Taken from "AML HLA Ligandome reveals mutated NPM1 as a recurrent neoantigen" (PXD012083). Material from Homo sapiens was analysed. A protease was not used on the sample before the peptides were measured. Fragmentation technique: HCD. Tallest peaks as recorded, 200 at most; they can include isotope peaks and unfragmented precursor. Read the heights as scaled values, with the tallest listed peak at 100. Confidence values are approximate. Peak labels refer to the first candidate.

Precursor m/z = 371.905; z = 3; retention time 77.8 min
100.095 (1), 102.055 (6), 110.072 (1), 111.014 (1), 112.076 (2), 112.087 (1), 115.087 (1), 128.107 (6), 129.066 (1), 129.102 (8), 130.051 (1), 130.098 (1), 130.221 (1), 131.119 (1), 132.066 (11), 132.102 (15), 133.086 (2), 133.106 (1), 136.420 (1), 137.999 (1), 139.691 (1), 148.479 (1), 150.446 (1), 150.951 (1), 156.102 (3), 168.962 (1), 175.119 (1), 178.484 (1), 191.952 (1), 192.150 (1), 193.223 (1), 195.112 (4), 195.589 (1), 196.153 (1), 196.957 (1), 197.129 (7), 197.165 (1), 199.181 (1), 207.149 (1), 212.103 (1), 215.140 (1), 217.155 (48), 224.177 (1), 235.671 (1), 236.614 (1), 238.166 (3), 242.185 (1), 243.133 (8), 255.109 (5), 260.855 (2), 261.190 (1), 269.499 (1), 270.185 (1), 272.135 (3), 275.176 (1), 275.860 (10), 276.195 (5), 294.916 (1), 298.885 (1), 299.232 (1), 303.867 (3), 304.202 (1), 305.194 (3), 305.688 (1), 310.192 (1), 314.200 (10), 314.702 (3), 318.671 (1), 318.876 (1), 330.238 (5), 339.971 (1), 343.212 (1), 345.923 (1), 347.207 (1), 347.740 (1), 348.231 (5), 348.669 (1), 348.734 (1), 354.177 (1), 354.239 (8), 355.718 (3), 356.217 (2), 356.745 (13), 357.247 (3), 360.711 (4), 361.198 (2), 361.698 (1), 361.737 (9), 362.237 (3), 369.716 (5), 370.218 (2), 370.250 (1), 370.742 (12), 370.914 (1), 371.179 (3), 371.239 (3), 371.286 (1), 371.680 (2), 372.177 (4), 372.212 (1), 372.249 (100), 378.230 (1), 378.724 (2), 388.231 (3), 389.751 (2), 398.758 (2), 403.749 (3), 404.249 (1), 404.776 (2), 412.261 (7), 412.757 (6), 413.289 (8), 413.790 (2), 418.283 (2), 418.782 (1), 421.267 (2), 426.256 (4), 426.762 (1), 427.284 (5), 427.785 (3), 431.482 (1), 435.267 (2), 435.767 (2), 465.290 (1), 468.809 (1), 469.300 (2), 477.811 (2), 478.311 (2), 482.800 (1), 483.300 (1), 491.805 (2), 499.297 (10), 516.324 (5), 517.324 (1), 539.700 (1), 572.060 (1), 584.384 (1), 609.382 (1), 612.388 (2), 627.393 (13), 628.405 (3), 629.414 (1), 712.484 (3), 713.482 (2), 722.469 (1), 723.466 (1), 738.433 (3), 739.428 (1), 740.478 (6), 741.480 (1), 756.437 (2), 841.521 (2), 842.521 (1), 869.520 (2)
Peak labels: 132.102 = y1, 215.140 = b2, 499.297 = b4, 627.393 = b5, 314.200 = b5 2+, 756.437 = b6, 378.724 = b6 2+, 869.520 = b7, 435.267 = b7 2+, 491.805 = b8 2+, 469.300 = y4-H2O, 197.129 = b2-H2O, 609.382 = b5-H2O, 305.194 = b5-H2O 2+, 305.688 = b5-NH3 2+, 738.433 = b6-H2O, 369.716 = b6-H2O 2+, 426.256 = b7-H2O 2+, 482.800 = b8-H2O 2+, 841.521 = a7, 356.217 = int. ELL, 102.055 = E immonium, 112.087 = R-NH3 immonium, 133.106 = y1 iso1, 314.702 = b5 2+ iso1, 370.218 = b6-H2O 2+ iso1, 435.767 = b7 2+ iso1, 483.300 = b8-H2O 2+ iso1, 842.521 = a7 iso1
Rank 1: LTRQKELLL (confident, 98%)
Calculated mass: 1112.6917 Da
Intensity explained: 19%
Backbone bonds with an ion: 6 of 8
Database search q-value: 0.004
Protein match: Outer dense fiber protein 2 (ODF2, Q5BJF6)
Position in protein: 249-257
Organism: Homo sapiens
Measured neutral mass: 1112.693 Da
Order taken from the database: L1-T2, R3-Q4